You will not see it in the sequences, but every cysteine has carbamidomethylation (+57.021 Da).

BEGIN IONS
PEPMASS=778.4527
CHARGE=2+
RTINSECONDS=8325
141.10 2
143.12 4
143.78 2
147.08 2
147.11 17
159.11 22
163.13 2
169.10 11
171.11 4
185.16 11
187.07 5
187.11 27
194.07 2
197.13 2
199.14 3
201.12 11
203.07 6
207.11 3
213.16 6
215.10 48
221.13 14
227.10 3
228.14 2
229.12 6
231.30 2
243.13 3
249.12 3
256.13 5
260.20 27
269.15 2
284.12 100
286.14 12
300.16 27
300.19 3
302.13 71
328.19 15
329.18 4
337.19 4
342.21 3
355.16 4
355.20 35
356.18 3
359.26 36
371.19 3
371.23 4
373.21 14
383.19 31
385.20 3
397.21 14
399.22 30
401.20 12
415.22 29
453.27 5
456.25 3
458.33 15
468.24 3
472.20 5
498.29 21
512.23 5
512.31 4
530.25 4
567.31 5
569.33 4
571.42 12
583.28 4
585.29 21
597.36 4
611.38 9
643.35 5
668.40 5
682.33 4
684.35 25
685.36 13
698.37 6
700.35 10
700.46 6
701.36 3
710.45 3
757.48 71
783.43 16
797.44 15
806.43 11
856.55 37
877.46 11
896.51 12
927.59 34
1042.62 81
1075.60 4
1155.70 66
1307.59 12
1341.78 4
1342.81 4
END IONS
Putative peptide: VDSVLDAVGELVVLK (prob. 99%)
PTMs: none; Calculated mass: 1554.8869 Da; Bond coverage: 13 of 14
Identified fragments:
- 284.12: b3-H2O
- 1042.62: y10
- 757.48: y7
- 302.13: b3
- 1155.70: y11
- 215.10: b2
- 856.55: y8
- 359.26: y3
- 927.59: y9
- 383.19: b4-H2O
- 399.22: internal VLDA
- 415.22: internal DSVL
- 260.20: y2
- 300.16: internal LDA
- 187.11: a2
- 147.11: y1
- 458.33: y4
- 328.19: internal VLD
- 373.21: a4
- 401.20: b4
- 571.42: y5
- 286.14: internal DAV
- 201.12: internal LD-CO
- 185.16: internal VL-CO
- 700.35: b7
- 213.16: internal VL
- 203.07: internal DS
- 700.46: y6
- 229.12: internal LD
- 187.07: internal DA
- 143.12: internal AV-CO
- 171.11: internal AV
- 682.33: b7-H2O
- 199.14: internal VV
- 243.13: internal EL
- 228.14: internal AVG

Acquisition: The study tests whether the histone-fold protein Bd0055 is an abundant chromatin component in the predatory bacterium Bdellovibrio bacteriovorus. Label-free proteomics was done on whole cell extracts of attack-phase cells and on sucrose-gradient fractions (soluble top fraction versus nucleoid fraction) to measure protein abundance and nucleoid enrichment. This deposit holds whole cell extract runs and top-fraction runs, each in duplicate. Experimental condition: organism: Bdellovibrio bacteriovorus; material: cells; extract: whole cell extract; method: Q Exactive, HCD, 120 min gradient. Enzyme used for proteolysis: trypsin. The fragments were produced by HCD.